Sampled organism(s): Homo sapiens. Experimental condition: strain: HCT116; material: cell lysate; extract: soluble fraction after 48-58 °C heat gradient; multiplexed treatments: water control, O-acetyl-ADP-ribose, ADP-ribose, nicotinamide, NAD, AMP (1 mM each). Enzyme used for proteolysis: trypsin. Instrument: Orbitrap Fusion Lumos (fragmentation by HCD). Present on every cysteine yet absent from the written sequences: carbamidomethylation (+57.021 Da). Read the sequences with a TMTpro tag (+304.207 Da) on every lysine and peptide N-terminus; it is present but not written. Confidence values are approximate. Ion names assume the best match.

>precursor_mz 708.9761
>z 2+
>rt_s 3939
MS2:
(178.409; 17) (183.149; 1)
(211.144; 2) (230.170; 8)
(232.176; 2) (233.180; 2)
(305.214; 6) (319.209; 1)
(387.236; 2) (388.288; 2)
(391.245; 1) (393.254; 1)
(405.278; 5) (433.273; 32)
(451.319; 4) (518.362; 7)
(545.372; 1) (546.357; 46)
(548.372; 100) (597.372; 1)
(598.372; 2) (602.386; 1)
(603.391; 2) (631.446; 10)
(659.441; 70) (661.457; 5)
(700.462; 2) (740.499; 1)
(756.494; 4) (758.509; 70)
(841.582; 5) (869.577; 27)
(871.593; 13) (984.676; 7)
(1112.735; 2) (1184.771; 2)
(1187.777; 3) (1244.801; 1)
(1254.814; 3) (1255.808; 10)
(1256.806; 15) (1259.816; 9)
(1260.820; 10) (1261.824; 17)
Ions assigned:
| m/z | ion |
|---|---|
| 451.319 | y1 |
| 548.372 | y2 |
| 661.457 | y3 |
| 758.509 | y4 |
| 871.593 | y5 |
| 984.676 | y6 |
| 433.273 | b1 |
| 546.357 | b2 |
| 659.441 | b3 |
| 756.494 | b4 |
| 869.577 | b5 |
| 740.499 | y4-H2O |
| 405.278 | a1 |
| 518.362 | a2 |
| 631.446 | a3 |
| 841.582 | a5 |
| 700.462 | precursor-NH3²⁺ |
| 183.149 | internal LP-CO |
| 211.144 | internal LP |
| 305.214 | whole tag |
Hits:
* QLLPLPK [good, 85%]
* QLLPIPK [speculative, 15%]
Formula: C55[13C]14H119N11[15N]4O15
Precursor neutral mass: 1415.938 Da
Stretches of unproven order: none